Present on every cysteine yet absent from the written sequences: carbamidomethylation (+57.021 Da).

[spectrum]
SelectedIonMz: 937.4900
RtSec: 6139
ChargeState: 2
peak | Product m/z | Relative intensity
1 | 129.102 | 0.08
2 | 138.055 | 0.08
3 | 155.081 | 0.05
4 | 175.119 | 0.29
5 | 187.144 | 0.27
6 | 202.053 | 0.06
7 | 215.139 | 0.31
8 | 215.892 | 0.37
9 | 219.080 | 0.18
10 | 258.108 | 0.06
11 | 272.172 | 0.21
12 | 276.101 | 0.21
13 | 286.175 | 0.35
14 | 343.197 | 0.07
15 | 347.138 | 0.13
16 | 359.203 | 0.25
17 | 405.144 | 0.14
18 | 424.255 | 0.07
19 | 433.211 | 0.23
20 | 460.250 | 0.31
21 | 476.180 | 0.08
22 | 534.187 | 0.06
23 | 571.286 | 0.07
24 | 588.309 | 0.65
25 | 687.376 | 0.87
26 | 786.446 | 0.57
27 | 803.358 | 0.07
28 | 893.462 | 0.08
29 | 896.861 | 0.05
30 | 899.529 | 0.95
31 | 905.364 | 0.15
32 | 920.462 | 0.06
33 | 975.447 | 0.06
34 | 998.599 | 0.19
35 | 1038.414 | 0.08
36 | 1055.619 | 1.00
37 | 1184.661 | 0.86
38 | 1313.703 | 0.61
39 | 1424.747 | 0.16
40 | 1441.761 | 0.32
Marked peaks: none
Assignment: no peptide assigned
Observed mass: 1872.965 Da

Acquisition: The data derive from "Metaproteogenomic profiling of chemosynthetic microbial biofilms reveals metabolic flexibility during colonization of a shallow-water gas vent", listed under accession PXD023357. Recorded for this sample: organism: microbial mat metagenome (Epsilon- and Gammaproteobacteria); material: filamentous microbial biofilm; setting: shallow-water marine gas vent, about 3 m depth; extract: total protein, Laemmli buffer and urea, in-gel trypsin digest; method: label-free nanoLC-MS/MS, C18, Q Exactive HF, data-dependent acquisition. The peptides come from proteins digested with trypsin.